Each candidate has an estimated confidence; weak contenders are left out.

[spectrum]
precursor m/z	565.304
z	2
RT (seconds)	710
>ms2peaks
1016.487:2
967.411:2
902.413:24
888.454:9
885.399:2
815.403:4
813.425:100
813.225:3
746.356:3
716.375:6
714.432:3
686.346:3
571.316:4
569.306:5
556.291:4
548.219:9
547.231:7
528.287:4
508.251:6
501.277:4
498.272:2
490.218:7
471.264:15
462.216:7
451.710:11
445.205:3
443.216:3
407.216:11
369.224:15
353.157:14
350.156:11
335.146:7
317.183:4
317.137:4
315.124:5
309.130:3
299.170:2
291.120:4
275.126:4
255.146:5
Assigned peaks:
369.224 y3 +PPR
498.272 y4 +E
569.306 y5 +A
716.375 y6 +F
813.425 y7 +P
407.216 y7++
471.264 y8++ +K
317.183 b3 +TSK
255.146 y2-NH3
299.170 b3-H2O
Candidate peptides:
#1 TSKPFAEPPR: 99%
Chemical formula: C51H80N14O15
Monoisotopic mass: 1128.5928 Da
Intensity explained: 49%
Cleavages seen: 6 of 9
Protein's organism: Myxococcus xanthus
Measured neutral mass: 1128.593 Da
Residues the ladder does not order: T1-S2, P8-R10

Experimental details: The biological source of the sample is Myxococcus xanthus DK 1622. Recorded for this sample: strain: DK1622 background; material: cells. Enzyme used for proteolysis: trypsin. Fragment spectra were generated by HCD and measured on Orbitrap Exploris 480.